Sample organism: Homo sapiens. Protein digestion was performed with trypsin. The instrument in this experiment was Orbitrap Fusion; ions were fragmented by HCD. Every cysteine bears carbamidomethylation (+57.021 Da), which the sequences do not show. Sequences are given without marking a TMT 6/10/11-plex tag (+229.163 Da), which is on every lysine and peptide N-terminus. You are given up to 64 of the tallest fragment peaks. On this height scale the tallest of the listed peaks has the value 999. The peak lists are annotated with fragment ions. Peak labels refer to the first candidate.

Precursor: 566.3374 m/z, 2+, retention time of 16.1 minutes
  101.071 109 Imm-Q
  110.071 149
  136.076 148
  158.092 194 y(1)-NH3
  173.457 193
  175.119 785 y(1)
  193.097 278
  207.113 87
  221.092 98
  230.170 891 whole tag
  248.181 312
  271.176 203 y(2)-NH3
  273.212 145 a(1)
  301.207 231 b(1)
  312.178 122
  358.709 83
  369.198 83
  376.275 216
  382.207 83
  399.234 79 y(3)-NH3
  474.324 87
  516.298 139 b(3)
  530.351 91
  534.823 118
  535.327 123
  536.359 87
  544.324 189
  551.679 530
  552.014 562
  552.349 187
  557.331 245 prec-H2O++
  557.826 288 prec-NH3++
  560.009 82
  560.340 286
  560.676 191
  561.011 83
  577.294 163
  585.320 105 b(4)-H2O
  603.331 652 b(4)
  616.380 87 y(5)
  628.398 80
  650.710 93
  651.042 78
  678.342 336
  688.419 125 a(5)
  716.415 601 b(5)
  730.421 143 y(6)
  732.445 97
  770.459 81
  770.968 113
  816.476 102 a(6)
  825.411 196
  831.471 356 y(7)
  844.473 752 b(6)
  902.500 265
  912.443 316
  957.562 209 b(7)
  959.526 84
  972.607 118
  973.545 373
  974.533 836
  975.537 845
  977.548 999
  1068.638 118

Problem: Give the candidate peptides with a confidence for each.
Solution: ATNSIQIR [confident]

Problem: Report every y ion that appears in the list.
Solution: y1, y5, y6 and y7.